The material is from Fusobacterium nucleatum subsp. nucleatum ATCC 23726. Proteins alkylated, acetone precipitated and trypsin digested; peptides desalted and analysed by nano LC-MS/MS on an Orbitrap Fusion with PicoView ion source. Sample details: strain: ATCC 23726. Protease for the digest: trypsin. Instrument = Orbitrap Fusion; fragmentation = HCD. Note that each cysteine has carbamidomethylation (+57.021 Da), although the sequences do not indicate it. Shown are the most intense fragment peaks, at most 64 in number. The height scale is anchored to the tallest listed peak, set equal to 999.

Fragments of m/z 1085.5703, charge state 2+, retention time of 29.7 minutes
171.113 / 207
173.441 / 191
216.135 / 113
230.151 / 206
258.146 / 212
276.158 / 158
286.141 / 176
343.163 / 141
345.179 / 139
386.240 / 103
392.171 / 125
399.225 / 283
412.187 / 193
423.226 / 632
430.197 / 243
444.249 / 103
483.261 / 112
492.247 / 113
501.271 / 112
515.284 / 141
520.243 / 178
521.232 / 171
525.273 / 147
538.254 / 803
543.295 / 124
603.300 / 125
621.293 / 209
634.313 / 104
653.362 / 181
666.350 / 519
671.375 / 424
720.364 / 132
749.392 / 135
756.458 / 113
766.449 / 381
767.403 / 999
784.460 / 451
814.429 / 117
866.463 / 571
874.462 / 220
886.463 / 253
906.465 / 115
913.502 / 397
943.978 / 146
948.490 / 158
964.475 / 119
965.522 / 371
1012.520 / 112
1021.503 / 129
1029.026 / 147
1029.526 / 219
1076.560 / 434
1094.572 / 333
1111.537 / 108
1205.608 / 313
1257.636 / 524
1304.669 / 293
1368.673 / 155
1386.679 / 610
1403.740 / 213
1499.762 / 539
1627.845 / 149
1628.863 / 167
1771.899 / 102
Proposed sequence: IGIDGSKLEYEVVTKDFEK
Posterior probability: 0.99
Modified residues: none | Elemental formula: C98H156N22O33 | Monoisotopic mass: 2169.1205 Da | Cleavages seen: 17 of 18 | Order not shown by the fragments: G5-S6
Fragment annotation:
171.113 / 207 [b2]
173.441 / 191 [none]
216.135 / 113 [internal SK]
230.151 / 206 [internal TK]
258.146 / 212 [y2-H2O]
276.158 / 158 [y2]
286.141 / 176 [internal GID]
343.163 / 141 [internal GIDG]
345.179 / 139 [internal TKD]
386.240 / 103 [internal GSKL]
392.171 / 125 [none]
399.225 / 283 [b4]
412.187 / 193 [none]
423.226 / 632 [y3]
430.197 / 243 [none]
444.249 / 103 [internal VTKD]
483.261 / 112 [none]
492.247 / 113 [internal TKDF]
501.271 / 112 [none]
515.284 / 141 [none]
520.243 / 178 [y4-H2O]
521.232 / 171 [y4-NH3]
525.273 / 147 [b6-H2O]
538.254 / 803 [y4]
543.295 / 124 [none]
603.300 / 125 [b11^2+]
621.293 / 209 [none]
634.313 / 104 [none]
653.362 / 181 [b7-H2O]
666.350 / 519 [y5]
671.375 / 424 [b7]
720.364 / 132 [none]
749.392 / 135 [y6-H2O]
756.458 / 113 [a8]
766.449 / 381 [b8-H2O]
767.403 / 999 [y6]
784.460 / 451 [b8]
814.429 / 117 [y13^2+]
866.463 / 571 [y7]
874.462 / 220 [b16^2+]
886.463 / 253 [y15^2+]
906.465 / 115 [none]
913.502 / 397 [b9]
943.978 / 146 [y16^2+]
948.490 / 158 [y8-NH3]
964.475 / 119 [none]
965.522 / 371 [y8]
1012.520 / 112 [b18^2+]
1021.503 / 129 [none]
1029.026 / 147 [y18^2+]
1029.526 / 219 [y18^2+ isotope]
1076.560 / 434 [b10]
1094.572 / 333 [y9]
1111.537 / 108 [none]
1205.608 / 313 [b11]
1257.636 / 524 [y10]
1304.669 / 293 [b12]
1368.673 / 155 [y11-H2O]
1386.679 / 610 [y11]
1403.740 / 213 [b13]
1499.762 / 539 [y12]
1627.845 / 149 [y13]
1628.863 / 167 [none]
1771.899 / 102 [y15]